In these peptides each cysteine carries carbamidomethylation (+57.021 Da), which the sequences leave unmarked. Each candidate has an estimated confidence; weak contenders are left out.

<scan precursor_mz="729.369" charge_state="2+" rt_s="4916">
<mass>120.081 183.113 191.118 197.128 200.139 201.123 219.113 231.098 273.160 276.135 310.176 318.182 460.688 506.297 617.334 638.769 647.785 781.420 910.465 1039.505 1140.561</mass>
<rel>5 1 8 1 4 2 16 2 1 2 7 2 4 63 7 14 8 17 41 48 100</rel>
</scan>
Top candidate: FAVTEEFQPVYK, confident, 99%
Modifications: none; Calculated mass: 1456.7238 Da; Matched intensity: 91%; Bonds covered: 7 of 11; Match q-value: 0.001; From protein: Integrin beta-1 (ITGB1, P05556); Species: Homo sapiens; Observed mass: 1456.723 Da
Fragment assignments:
  120.08 Imm-F
  183.11 int. VT-H2O
  191.12 a2
  197.13 int. PV
  201.12 int. VT
  219.11 b2
  231.10 int. TE
  276.14 int. FQ
  310.18 y2
  318.18 b3
  506.30 y4
  617.33 y5-NH3
  781.42 y6
  910.47 y7
  1039.51 y8
  1140.56 y9

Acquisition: The sample was taken from Homo sapiens. Experimental condition: clinical group: ovarian cancer metastasis; extract: ECM enrichment, urea solubilization, trypsin digest. Protein cleavage by trypsin. Acquisition was done on Q Exactive.